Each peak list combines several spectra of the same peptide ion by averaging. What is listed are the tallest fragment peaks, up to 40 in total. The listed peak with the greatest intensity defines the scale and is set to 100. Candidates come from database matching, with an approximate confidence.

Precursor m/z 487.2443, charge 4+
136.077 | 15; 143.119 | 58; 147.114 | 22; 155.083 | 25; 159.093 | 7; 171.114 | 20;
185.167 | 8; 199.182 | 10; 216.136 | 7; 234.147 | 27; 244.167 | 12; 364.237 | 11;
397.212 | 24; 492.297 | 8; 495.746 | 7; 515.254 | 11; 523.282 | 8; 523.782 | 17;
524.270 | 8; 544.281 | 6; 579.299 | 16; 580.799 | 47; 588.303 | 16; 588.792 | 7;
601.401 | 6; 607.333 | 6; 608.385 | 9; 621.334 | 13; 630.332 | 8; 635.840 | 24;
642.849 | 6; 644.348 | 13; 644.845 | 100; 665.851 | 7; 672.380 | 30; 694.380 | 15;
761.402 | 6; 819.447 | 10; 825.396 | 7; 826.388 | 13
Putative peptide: ILHTSDWHLGQNFYSK
Confidence: almost certain, 99%
Elemental formula: C90H128N24O25
Calculated monoisotopic mass: 1944.9482 Da
Backbone bonds with an ion: 7 of 15
Taxon: Escherichia coli
Identified fragments:
136.077: Imm-Y
143.119: LG-CO internal
147.114: y1
159.093: Imm-W
171.114: LG internal
199.182: a2
216.136: y2-H2O
234.147: y2
364.237: b3
397.212: y3
495.746: b8^2
544.281: y4
580.799: b10^2
825.396: y7-H2O
826.388: y7-NH3

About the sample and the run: Taxonomy: Escherichia coli. Fragmentation by HCD.